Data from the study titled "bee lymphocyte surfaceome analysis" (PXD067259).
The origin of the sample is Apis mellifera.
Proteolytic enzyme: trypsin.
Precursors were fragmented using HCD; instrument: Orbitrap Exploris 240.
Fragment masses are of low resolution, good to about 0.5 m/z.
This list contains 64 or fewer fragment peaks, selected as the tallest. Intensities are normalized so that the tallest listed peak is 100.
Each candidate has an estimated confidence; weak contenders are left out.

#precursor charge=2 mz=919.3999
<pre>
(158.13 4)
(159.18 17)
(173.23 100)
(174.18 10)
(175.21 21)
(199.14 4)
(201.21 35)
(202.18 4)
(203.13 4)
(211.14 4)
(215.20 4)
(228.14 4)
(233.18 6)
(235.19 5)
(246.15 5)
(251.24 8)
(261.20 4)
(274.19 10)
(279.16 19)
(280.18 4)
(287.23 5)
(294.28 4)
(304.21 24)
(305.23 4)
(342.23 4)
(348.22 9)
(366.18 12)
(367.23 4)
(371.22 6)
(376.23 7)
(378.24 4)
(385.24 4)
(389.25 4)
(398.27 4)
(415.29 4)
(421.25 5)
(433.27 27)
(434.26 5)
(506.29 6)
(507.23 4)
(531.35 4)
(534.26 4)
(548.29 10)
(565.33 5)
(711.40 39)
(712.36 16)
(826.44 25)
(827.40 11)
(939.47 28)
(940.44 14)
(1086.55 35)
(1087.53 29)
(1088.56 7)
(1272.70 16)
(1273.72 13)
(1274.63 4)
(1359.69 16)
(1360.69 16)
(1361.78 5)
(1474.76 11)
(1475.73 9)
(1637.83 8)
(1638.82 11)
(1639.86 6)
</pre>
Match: TVYDSWFLDYDEER - 99%
PTMs: none; Elemental formula: C84H112N18O29; Precursor mass error: +0.5 ppm; Intensity explained: 72%; Bonds covered: 11 of 13; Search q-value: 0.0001; Protein match: H/ACA ribonucleoprotein complex subunit 4 (LOC413805, A0A7M7H2M4); Residues: 187-200; Observed mass: 1836.785 Da; Order not fixed by the main ion series: T1-V2, Y10-D11
Peak identities: 175.21 -> y1, 304.21 -> y2, 433.27 -> y3, 711.40 -> y5, 826.44 -> y6, 939.47 -> y7, 1086.55 -> y8, 1272.70 -> y9, 1359.69 -> y10, 1474.76 -> y11, 1637.83 -> y12, 201.21 -> b2, 158.13 -> y1-17, 287.23 -> y2-17, 415.29 -> y3-18, 531.35 -> y4-17, 173.23 -> a2, 548.29 -> y4 or b5-18, 159.18 -> imm. W, 434.26 -> y3 isotope, 712.36 -> y5 isotope, 827.40 -> y6 isotope, 940.44 -> y7 isotope, 1087.53 -> y8 isotope, 1273.72 -> y9 isotope, 1360.69 -> y10 isotope, 1475.73 -> y11 isotope